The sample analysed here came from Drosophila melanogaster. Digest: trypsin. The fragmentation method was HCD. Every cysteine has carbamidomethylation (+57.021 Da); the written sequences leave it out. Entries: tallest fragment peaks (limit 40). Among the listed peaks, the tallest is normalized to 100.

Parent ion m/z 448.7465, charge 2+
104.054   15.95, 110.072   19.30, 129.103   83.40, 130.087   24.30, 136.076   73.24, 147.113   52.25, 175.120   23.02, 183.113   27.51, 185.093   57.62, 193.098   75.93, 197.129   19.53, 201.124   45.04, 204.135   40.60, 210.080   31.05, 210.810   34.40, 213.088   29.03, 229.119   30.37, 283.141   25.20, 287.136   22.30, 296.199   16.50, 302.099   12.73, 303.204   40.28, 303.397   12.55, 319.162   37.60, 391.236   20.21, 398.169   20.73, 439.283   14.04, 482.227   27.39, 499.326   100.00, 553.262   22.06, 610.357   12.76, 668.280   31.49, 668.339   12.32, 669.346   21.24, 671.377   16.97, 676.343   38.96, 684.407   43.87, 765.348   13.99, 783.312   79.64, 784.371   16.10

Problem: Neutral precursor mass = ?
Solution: 895.478 Da [(m/z − 1.00728) × 2].

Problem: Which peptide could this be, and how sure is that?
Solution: DPGQPVVGK
P(correct): 0.99
Other candidates: none

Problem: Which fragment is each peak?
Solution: 499.326 y5; 129.103 y1-H2O; 185.093 a2; 147.113 y1; 684.407 y7; 204.135 y2; 303.204 y3; 213.088 b2; 283.141 int(PGQ); 130.087 y1-NH3; 398.169 b4; 391.236 y8²⁺; 296.199 int(PVV); 610.357 y6-NH3